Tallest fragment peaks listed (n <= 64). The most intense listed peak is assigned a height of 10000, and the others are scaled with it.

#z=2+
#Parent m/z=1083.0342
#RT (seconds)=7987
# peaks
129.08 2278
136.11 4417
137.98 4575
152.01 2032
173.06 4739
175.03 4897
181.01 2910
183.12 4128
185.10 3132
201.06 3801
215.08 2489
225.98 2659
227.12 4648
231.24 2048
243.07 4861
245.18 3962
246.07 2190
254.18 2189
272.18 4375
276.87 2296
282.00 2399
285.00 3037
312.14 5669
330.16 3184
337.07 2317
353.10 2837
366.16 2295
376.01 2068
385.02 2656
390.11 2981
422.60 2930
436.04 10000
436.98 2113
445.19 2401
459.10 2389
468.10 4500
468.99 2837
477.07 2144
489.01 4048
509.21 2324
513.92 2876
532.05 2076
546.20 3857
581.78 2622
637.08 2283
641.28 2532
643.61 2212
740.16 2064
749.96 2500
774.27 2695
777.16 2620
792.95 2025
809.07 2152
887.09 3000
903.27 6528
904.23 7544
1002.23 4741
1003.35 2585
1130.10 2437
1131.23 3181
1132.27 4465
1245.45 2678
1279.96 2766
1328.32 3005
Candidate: LEM[Oxidation]PSSLM[Oxidation]LEVPALADFNR (90%)
Modified residues: oxidation on M3 and oxidation on M8
Elemental formula: C94H153N23O31S2
Calculated monoisotopic mass: 2164.0544 Da
Error: -0.3 ppm
Matched intensity: 24%
Bonds covered: 8 of 18
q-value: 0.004
Protein: Dystrophin (DMD, P11532)
Taxon: Homo sapiens
Precursor neutral mass: 2164.054 Da
Stretches of unproven order: L1-E2, P4-L7, M8-L9, P12-D16, F17-N18
Assignments: 436.04 y3 | 903.27 y8 | 175.03 y1 | 243.07 b2 | 1002.23 y9 | 1131.23 y10 | 390.11 b3 | 774.27 b7 | 1003.35 y9 iso1 | 215.08 a2 | 459.10 a4 | 436.98 y3 iso1

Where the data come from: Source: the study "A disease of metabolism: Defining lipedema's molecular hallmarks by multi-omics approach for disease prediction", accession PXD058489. Origin (species): Homo sapiens. Conditions of this sample: run type: fraction series; material: subcutaneous adipose tissue; fraction: gel slice 1. Enzymatic digestion was performed using trypsin. What were the spectra measured on? Orbitrap Fusion Lumos. Fragment masses are of low resolution, good to about 0.5 m/z.